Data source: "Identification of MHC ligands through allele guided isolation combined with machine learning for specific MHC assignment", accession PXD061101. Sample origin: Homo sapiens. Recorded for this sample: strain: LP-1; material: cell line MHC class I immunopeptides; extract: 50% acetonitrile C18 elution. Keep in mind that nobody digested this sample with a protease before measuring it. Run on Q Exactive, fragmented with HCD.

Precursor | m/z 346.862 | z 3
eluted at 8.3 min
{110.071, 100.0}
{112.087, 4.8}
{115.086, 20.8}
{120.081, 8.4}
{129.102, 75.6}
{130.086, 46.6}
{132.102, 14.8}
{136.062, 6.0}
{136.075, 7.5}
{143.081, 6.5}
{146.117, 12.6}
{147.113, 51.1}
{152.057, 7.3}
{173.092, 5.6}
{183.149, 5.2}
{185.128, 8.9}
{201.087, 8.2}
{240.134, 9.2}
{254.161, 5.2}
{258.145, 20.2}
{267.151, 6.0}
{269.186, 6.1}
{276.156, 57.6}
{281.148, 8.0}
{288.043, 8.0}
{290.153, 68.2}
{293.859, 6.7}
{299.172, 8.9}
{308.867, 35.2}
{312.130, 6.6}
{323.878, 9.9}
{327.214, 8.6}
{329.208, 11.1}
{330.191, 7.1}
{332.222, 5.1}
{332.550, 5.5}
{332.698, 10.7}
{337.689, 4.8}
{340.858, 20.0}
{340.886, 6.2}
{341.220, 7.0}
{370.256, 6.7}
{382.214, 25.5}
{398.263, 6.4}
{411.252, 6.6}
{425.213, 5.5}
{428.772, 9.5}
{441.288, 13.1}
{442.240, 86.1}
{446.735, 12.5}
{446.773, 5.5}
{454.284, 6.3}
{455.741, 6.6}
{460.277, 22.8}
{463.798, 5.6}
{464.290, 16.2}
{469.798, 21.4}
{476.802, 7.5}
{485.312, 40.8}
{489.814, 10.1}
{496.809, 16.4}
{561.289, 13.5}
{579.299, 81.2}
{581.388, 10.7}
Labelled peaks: y1 (147.113), y2 (276.156), y4 (460.277), y5++ (299.172), b3 (327.214), b4 (442.240), b5 (579.299), b5++ (290.153), b7++ (382.214), b8++ (446.735), y1-H2O (129.102), y1-NH3 (130.086), y2-H2O (258.145), b4-NH3 (425.213), b5-H2O (561.289), b5-H2O++ (281.148), b6-H2O++ (337.689), prec-H2O+++ (340.858), int(AE-CO) (173.092), int(LA) (185.128), int(AE) (201.087), imm. H (110.071), imm. R-NH3 (112.087)
ID: RLGDHLAEK
Assignment confidence: 0.99
Monoisotopic mass: 1037.5618 Da
Bond coverage: 5 of 8
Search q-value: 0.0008
Observed mass: 1037.564 Da
Order not fixed by the main ion series: R1-G3, L6-A7